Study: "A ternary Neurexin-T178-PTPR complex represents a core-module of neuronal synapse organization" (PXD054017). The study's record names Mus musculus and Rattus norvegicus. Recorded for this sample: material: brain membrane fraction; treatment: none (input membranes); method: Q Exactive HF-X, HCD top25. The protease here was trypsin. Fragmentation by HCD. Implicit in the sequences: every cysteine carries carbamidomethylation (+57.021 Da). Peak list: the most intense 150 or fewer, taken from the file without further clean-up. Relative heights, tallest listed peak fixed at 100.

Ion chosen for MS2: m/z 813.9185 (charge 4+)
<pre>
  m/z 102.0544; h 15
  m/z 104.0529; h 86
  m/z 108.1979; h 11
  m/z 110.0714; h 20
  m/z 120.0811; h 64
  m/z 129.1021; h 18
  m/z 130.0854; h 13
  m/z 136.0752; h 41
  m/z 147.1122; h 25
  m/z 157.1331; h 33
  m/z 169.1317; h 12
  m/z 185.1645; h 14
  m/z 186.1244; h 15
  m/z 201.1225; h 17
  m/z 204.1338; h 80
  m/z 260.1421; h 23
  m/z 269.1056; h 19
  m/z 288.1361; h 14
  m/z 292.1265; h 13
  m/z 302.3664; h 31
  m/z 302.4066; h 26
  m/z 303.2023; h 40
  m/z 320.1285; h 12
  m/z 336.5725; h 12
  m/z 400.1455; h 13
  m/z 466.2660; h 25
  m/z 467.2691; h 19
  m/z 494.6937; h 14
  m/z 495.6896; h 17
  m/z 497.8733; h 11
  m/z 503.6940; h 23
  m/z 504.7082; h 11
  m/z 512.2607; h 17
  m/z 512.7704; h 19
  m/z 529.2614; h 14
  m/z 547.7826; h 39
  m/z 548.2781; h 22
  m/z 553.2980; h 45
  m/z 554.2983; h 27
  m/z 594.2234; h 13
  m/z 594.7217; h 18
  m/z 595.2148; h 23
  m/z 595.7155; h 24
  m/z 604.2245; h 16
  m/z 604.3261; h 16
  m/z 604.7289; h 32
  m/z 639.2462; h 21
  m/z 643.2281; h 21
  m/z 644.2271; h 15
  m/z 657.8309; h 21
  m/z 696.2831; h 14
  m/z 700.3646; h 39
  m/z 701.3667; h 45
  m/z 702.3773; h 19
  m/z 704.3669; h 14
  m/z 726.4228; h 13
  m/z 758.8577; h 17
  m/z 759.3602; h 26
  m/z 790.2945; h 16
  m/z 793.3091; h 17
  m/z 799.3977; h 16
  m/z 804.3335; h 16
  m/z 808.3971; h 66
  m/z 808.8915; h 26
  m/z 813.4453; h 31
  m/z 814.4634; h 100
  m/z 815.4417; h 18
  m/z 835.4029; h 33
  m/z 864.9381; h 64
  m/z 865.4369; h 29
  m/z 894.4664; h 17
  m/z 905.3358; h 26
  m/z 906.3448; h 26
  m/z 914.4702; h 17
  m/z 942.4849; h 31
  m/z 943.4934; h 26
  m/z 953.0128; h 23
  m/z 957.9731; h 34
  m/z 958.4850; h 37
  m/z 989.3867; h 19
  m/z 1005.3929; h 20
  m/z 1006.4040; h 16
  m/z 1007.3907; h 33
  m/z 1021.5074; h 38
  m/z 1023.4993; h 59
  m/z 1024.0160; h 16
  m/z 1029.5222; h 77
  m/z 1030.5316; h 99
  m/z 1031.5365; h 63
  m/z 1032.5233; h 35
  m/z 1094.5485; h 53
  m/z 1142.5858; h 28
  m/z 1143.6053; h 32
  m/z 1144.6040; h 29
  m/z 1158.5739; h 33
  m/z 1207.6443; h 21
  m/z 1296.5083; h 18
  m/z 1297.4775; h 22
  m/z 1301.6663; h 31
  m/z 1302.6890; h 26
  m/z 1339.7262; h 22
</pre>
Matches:
#1 ALDNNRPLEAIMSVLVSDGVHSVTAQCSLR, probability 90%
Modifications: only the fixed ones | Monoisotopic mass: 3251.6391 Da | Precursor mass error: +1.8 ppm | Matched intensity: 31% | Bond coverage: 13 of 29
Interpreted peaks:
102.0544,imm E
104.0529,imm M
110.0714,imm H
157.1331,a2
512.2607,b9^2
512.7704,b9^2 M+1
547.7826,b10^2
548.2781,b10^2 M+1
604.3261,b11^2
657.8309,y12^2
704.3669,b13-H2O^2
758.8577,y14^2
759.3602,y14^2 M+1
799.3977,y15-H2O^2
808.3971,y15^2
808.8915,y15^2 M+1
835.4029,y7
864.9381,y16^2
865.4369,y16^2 M+1
894.4664,b8
914.4702,y17^2
957.9731,y18^2
958.4850,y18^2 M+1
1021.5074,y9
1023.4993,b9
1094.5485,b10
1158.5739,y10
1207.6443,b11
Likely interfering peptide: MHMNEFNTMSALSEIFSYVGK (3+, m/z 812.71): y1 147.1122, y2 204.1338, b2 269.1056, y3 303.2023, b3 400.1455, y4 466.2660, y5 553.2980, b5 643.2281, y6 700.3646, b6 790.2945, y7 813.4453, y8 942.4849, b8 1005.3929, y9 1029.5222